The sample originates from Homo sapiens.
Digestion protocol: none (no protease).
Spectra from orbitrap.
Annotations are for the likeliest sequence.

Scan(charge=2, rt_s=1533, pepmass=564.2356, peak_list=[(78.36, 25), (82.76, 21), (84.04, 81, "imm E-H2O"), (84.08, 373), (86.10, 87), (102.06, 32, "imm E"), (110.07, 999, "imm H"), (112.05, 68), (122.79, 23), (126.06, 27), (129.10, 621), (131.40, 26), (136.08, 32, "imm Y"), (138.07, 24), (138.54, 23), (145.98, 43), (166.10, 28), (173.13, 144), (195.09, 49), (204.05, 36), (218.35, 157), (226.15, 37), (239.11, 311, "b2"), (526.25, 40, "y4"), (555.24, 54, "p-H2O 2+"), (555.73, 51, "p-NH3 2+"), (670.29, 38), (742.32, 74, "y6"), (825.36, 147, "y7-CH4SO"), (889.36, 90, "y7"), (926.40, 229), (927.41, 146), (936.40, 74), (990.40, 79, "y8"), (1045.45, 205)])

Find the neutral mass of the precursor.
Taking the proton mass 1.00728 off the m/z and then multiplying by 2 gives 1126.457 Da.

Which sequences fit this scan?
HTM(ox)SEYGRM, 0.99

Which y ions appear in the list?
y4, y6, y7 and y8.

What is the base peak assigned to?
The peak at m/z 110.07 is the ion imm H, which here means the immonium ion of histidine.